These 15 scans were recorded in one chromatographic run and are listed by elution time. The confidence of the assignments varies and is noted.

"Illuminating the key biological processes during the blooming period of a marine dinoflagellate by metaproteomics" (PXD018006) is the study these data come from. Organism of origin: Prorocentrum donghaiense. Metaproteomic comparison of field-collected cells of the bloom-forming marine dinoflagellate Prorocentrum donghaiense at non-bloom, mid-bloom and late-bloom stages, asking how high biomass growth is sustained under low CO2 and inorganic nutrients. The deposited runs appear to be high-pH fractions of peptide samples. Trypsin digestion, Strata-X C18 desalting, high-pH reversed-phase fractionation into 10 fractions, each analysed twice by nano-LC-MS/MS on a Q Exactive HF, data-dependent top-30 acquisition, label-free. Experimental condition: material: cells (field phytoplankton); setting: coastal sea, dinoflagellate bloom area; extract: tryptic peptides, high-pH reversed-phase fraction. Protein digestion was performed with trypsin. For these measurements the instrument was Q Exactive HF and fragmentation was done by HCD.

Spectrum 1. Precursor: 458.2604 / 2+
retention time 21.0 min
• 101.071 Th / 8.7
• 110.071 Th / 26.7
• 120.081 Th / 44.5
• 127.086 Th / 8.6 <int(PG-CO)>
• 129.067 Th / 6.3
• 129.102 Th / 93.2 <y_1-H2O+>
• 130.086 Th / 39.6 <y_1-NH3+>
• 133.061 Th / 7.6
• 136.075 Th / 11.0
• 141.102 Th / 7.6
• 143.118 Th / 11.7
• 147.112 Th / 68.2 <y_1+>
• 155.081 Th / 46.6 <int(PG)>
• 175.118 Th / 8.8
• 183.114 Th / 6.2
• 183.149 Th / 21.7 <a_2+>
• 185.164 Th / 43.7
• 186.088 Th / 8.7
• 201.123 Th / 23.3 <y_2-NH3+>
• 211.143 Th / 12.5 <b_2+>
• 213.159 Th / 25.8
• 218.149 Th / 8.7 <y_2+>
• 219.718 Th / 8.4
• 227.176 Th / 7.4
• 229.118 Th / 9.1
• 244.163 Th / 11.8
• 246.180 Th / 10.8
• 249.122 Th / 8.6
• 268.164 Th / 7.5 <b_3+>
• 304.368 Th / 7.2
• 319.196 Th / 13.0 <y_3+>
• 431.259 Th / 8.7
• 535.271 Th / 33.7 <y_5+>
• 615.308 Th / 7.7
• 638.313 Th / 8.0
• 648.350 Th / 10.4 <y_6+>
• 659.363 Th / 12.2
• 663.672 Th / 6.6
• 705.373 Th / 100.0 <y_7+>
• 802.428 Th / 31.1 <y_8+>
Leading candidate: LPGISETAK
Assignment confidence: confident, 98%
Monoisotopic mass: 914.5073 Da | Measured neutral mass: 914.506 Da

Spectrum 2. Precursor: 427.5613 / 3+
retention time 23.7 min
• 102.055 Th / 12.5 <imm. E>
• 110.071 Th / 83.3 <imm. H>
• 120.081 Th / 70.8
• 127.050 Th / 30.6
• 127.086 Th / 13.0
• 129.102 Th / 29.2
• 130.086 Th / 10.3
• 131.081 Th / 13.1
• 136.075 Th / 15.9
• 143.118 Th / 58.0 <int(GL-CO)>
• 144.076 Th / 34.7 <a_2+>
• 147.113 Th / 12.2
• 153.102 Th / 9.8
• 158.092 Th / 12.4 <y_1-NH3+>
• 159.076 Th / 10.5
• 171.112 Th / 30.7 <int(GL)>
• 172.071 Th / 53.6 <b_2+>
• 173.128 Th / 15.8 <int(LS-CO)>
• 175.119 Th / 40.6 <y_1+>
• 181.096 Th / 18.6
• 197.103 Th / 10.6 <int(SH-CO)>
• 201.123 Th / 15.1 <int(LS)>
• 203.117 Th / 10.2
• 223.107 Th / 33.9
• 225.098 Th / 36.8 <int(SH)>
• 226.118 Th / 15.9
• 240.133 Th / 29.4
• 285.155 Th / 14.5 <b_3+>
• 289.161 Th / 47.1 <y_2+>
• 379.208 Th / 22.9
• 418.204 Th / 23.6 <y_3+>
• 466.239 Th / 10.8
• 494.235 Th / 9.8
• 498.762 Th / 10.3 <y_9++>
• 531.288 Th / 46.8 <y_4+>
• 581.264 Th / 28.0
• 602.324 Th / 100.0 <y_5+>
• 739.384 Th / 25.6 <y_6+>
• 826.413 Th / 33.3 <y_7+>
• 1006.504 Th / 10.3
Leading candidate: NGLGLSHALENR
Assignment confidence: confident, 99%
Monoisotopic mass: 1279.6633 Da | Measured neutral mass: 1279.662 Da

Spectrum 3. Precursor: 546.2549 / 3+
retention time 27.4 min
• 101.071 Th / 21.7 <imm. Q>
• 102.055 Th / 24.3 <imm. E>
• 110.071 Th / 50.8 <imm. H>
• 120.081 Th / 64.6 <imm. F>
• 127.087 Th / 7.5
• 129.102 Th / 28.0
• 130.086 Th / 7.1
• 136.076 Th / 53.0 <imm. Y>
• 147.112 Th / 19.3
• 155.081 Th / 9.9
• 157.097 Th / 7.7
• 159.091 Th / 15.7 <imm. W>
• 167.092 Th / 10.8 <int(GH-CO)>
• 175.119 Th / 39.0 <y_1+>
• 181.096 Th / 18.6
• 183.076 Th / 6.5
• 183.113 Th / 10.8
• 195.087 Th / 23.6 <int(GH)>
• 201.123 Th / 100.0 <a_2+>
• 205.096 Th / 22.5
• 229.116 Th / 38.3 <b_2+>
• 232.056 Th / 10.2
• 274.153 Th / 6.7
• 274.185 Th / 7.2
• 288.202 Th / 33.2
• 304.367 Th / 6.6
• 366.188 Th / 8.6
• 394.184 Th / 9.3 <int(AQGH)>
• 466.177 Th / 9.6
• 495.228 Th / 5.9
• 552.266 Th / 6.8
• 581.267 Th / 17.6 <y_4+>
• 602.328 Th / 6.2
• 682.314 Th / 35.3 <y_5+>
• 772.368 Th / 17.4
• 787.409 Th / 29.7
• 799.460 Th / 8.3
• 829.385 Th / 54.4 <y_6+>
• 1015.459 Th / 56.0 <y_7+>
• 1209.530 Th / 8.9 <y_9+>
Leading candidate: VEAQGHWFTYNER
Assignment confidence: confident, 99%
Monoisotopic mass: 1635.7430 Da | Measured neutral mass: 1635.743 Da

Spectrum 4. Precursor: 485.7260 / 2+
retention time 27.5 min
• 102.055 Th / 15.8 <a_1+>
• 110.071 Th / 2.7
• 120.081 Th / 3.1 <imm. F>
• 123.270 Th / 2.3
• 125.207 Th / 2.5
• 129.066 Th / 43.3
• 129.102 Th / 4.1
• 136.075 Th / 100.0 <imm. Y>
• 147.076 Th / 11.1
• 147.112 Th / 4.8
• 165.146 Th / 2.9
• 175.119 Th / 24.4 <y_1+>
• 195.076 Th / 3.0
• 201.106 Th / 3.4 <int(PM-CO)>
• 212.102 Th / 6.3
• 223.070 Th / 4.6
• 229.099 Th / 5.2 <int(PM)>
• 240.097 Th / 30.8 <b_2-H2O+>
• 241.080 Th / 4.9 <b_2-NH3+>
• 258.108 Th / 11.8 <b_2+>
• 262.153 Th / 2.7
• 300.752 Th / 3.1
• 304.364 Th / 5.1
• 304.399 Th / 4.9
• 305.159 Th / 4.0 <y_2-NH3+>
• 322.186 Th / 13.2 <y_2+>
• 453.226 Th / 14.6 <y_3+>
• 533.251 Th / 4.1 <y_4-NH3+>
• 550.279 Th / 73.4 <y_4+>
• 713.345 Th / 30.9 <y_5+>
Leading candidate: EQYPMFR
Assignment confidence: fairly confident, 90%
Monoisotopic mass: 969.4378 Da | Measured neutral mass: 969.437 Da

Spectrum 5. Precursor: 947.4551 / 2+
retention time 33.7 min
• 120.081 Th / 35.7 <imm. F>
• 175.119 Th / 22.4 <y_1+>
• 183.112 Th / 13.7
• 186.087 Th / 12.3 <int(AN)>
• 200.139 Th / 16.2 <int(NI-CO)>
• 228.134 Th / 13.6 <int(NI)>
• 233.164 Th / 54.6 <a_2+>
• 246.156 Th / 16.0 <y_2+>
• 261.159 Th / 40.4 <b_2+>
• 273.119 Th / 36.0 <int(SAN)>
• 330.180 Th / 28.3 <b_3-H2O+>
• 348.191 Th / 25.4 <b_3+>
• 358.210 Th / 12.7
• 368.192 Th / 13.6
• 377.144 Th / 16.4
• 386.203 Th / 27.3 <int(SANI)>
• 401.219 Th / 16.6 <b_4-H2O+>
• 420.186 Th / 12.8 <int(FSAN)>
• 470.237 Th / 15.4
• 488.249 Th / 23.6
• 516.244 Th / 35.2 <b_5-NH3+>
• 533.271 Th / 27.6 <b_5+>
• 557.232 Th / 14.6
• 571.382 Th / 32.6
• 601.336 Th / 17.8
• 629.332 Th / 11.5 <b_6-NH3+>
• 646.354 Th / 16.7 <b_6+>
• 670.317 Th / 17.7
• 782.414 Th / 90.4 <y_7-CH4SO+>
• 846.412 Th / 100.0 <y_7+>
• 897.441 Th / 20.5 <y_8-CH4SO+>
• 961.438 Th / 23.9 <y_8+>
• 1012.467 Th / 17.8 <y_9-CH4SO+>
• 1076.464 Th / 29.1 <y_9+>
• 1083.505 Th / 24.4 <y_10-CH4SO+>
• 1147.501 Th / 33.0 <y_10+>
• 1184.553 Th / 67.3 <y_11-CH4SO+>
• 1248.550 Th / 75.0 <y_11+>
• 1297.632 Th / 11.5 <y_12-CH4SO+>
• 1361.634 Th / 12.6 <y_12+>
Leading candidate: LFSANITADDPNEM(+15.99)IAR
Assignment confidence: confident, 99%
Monoisotopic mass: 1892.8938 Da | Measured neutral mass: 1892.896 Da

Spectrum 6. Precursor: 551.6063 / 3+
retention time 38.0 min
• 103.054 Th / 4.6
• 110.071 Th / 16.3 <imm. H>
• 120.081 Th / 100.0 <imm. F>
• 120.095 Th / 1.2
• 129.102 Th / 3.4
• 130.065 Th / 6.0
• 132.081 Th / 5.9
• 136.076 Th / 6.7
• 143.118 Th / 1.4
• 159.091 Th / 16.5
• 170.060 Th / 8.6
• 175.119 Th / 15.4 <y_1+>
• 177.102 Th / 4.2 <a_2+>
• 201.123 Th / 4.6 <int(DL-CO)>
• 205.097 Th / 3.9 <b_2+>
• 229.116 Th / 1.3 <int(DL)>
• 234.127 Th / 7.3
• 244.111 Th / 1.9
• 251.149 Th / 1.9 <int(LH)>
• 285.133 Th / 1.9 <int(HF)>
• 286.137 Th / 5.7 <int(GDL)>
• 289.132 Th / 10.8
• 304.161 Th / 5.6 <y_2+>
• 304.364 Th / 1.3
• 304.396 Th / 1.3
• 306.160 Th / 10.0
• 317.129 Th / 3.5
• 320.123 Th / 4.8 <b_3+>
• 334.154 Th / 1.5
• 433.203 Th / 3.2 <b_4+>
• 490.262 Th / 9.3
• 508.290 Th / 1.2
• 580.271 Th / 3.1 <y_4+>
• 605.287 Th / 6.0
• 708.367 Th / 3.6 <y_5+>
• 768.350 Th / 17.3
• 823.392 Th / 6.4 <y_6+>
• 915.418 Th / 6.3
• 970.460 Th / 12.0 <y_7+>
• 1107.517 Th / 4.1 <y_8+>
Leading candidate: FGDLLHFDKFEER
Assignment confidence: confident, 99%
Monoisotopic mass: 1651.7995 Da | Measured neutral mass: 1651.797 Da

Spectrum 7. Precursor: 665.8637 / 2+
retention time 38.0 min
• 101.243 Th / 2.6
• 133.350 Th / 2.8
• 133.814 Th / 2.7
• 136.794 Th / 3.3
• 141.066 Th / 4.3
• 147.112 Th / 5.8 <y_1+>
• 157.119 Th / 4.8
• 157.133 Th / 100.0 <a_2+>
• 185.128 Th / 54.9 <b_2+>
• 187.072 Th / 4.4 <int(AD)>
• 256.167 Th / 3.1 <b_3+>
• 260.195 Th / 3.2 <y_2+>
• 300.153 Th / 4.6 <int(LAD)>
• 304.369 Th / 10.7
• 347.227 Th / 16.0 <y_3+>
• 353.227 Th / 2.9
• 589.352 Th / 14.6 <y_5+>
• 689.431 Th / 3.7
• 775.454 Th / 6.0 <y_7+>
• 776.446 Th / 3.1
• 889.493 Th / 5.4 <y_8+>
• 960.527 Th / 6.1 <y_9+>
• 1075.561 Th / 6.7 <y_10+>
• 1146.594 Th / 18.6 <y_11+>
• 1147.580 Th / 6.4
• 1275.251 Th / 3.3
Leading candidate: ALADANSVLESIK
Assignment confidence: confident, 99%
Monoisotopic mass: 1329.7140 Da | Measured neutral mass: 1329.713 Da

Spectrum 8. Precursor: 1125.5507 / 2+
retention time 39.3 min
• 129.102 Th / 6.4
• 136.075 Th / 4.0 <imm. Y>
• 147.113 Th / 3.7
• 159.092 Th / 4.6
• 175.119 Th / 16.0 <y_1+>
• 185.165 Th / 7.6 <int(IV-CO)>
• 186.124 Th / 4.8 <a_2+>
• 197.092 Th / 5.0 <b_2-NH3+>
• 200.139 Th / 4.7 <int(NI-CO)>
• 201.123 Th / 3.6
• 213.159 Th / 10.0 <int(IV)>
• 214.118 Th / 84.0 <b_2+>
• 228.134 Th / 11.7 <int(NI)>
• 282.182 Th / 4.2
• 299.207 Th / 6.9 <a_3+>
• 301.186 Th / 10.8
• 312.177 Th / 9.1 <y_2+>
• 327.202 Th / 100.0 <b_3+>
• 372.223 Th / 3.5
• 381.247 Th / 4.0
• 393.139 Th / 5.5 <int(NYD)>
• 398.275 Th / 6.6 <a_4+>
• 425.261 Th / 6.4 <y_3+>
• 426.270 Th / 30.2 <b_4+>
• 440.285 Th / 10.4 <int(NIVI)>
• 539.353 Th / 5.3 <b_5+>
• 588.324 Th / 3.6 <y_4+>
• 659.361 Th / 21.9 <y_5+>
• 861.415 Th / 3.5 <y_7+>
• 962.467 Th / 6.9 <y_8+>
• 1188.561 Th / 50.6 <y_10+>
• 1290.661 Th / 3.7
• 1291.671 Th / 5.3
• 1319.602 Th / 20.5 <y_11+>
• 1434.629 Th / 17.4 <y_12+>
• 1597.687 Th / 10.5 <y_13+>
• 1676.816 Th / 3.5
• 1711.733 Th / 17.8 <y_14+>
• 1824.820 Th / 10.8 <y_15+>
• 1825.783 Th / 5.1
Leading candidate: VNIVINYDMPETSDAYLHR
Assignment confidence: confident, 99%
Monoisotopic mass: 2249.0787 Da | Measured neutral mass: 2249.087 Da

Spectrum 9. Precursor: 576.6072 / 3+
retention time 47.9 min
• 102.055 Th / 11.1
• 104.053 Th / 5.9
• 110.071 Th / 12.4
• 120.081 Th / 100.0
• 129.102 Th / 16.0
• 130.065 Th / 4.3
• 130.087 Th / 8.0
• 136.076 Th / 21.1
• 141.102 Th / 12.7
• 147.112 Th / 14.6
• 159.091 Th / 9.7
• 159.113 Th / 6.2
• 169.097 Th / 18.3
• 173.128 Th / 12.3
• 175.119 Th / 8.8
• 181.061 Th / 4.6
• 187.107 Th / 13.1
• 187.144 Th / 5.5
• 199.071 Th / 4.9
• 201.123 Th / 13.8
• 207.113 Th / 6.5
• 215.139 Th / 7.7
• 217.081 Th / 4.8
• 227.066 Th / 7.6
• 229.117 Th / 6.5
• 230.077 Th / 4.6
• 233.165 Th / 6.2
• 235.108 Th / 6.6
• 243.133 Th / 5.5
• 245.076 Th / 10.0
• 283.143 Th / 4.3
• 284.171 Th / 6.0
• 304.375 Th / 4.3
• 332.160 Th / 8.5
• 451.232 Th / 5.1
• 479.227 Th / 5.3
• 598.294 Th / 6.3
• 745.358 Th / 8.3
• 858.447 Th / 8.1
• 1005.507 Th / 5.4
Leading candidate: unknown
Measured neutral mass: 1726.800 Da

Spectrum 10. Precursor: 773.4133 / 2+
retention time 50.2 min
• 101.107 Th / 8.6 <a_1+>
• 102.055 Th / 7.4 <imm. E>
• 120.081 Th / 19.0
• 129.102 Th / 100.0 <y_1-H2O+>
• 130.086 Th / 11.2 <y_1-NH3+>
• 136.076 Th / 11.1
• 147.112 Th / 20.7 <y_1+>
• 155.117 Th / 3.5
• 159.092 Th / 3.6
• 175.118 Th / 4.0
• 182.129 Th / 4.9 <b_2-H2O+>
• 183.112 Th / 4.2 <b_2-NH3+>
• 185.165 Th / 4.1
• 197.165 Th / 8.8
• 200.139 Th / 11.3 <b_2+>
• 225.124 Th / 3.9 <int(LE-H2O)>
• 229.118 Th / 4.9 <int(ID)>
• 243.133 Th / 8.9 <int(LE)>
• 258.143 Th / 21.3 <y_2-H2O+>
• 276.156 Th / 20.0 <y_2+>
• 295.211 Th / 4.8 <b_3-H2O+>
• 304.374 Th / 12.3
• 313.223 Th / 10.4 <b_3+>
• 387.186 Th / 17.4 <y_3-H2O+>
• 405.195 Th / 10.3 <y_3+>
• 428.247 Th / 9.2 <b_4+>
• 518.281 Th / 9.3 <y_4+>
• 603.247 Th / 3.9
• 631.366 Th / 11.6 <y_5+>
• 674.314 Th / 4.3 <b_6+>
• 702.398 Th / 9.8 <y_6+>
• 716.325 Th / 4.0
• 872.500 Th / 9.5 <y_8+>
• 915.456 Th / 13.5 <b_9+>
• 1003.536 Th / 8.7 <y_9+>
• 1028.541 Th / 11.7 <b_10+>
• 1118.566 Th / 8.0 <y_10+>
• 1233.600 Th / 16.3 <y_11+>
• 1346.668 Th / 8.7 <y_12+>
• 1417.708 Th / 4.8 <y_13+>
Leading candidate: KAIDDMVAALLEEK
Assignment confidence: confident, 99%
Monoisotopic mass: 1544.8120 Da | Measured neutral mass: 1544.812 Da

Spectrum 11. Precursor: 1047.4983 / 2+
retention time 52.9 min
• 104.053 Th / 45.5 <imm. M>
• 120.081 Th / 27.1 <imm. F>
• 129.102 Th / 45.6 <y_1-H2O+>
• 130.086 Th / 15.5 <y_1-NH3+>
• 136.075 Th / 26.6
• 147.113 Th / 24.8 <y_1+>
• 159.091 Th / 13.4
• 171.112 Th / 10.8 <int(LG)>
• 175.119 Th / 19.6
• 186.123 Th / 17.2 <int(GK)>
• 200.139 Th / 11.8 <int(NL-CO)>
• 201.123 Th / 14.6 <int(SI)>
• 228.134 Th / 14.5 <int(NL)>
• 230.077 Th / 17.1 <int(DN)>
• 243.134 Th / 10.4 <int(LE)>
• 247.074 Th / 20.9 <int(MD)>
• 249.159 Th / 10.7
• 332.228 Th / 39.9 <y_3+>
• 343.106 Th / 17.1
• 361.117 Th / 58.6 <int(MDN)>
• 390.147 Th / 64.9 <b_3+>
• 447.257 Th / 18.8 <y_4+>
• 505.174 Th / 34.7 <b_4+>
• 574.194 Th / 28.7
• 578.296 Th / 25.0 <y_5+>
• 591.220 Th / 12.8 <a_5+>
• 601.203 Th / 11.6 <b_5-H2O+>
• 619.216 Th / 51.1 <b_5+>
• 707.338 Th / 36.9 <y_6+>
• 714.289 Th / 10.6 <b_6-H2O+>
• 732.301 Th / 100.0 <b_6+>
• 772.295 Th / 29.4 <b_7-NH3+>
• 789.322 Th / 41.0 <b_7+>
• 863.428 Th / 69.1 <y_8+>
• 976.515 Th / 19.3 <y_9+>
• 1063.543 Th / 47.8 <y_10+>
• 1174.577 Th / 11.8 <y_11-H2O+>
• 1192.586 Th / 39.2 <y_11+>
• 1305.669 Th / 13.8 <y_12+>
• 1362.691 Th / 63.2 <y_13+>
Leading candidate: (-17.03)-QFMDNLGLESIGVEMDGKK
Assignment confidence: confident, 99%
Monoisotopic mass: 2092.9809 Da | Measured neutral mass: 2092.982 Da

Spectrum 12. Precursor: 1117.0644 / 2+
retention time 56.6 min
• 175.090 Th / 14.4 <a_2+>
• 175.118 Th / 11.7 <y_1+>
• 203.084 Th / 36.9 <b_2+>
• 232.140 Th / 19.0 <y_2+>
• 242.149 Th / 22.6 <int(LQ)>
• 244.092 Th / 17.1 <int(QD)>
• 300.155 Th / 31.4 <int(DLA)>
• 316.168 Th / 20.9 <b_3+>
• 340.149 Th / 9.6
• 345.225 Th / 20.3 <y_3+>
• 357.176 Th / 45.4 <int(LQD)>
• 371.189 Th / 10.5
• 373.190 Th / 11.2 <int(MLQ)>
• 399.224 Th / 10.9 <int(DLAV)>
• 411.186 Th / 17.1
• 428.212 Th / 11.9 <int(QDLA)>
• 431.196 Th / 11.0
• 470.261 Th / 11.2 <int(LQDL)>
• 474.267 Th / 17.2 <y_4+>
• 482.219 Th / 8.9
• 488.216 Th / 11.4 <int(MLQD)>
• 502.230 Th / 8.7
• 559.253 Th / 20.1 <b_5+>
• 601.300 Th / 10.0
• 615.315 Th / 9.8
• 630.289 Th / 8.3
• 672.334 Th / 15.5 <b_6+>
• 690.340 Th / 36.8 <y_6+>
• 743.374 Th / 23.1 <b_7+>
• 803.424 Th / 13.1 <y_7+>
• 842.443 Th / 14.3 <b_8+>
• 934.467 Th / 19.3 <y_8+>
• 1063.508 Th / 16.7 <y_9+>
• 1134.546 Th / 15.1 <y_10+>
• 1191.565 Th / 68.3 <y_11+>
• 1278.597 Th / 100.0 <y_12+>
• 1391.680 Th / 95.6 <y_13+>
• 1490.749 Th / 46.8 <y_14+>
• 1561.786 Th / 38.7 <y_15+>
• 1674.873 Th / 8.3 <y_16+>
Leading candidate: AMLQDLAVLSGAEMISEELGR
Assignment confidence: confident, 98%
Monoisotopic mass: 2232.1130 Da | Measured neutral mass: 2232.114 Da

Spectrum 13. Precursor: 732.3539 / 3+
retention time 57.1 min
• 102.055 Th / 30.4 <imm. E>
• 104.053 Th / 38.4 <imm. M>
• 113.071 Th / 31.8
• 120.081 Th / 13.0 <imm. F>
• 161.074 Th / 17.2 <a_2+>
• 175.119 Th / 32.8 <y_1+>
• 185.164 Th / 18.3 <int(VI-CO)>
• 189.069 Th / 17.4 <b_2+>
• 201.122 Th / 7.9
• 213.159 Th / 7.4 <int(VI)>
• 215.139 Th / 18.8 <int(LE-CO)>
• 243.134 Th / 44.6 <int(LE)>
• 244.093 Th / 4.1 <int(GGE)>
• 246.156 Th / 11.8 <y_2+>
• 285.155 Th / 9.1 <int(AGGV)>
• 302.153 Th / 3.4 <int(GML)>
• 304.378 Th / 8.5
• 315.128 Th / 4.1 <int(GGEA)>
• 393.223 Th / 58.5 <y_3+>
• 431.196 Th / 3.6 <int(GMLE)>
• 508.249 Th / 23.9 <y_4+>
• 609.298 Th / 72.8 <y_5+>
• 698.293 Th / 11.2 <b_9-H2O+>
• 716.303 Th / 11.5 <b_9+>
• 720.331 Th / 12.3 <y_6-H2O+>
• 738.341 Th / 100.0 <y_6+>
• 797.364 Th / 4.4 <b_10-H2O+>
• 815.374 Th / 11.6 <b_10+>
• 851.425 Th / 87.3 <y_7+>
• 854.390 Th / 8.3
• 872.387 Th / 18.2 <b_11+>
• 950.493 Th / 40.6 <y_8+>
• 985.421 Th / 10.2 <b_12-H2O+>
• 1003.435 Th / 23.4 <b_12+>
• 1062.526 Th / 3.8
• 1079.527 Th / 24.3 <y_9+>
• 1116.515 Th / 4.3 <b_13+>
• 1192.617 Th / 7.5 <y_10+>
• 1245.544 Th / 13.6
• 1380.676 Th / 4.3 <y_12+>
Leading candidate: GMGGEAGGVVGMLEVIETDFAR
Assignment confidence: confident, 99%
Monoisotopic mass: 2194.0398 Da | Measured neutral mass: 2194.040 Da

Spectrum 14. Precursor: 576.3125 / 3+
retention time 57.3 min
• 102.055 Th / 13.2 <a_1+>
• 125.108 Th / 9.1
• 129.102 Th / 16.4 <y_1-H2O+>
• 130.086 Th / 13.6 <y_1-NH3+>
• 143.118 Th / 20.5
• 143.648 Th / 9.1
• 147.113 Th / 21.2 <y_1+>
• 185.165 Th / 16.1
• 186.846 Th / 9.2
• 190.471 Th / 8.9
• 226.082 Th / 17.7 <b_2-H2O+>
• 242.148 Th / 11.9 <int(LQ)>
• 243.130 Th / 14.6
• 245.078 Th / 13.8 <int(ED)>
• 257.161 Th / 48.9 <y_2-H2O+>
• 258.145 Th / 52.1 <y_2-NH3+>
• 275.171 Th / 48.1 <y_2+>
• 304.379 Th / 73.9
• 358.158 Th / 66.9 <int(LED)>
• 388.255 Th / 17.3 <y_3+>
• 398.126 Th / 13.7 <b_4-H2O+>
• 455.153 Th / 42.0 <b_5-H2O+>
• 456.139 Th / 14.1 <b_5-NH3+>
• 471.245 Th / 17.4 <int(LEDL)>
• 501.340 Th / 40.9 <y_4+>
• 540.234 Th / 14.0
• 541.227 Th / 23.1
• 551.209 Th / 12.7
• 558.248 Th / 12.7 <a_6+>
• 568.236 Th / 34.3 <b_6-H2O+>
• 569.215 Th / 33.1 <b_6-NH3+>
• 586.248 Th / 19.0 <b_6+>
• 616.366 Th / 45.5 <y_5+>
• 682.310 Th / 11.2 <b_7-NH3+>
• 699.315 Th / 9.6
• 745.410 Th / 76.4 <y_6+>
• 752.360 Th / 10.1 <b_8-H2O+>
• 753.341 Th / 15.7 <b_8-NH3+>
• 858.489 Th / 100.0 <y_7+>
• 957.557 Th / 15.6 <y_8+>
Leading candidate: ENDGGIIAVLEDLLQK
Assignment confidence: confident, 99%
Monoisotopic mass: 1725.9149 Da | Measured neutral mass: 1725.916 Da

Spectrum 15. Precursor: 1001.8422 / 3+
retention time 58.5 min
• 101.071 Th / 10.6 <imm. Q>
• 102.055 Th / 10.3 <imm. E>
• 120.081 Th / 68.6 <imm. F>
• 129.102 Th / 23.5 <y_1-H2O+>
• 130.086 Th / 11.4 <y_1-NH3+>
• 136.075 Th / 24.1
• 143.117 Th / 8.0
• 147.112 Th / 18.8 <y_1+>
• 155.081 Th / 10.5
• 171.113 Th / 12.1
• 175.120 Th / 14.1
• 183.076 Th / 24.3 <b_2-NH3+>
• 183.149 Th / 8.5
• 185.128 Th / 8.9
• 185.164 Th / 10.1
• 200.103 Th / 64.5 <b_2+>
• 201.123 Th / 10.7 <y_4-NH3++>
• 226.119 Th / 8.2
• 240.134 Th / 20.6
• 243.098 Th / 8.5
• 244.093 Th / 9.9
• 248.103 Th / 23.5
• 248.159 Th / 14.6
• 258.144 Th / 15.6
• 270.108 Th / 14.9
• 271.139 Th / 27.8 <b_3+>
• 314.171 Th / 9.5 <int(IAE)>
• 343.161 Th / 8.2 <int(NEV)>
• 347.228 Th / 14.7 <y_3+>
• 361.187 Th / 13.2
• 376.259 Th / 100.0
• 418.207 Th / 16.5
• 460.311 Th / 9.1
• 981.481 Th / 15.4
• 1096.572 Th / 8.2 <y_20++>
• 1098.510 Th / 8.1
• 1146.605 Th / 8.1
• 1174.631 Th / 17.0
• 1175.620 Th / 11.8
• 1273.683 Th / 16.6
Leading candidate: AQAQANEVIAEINASIDKDKAEFEASLK
Assignment confidence: tentative, 60%
Measured neutral mass: 3002.505 Da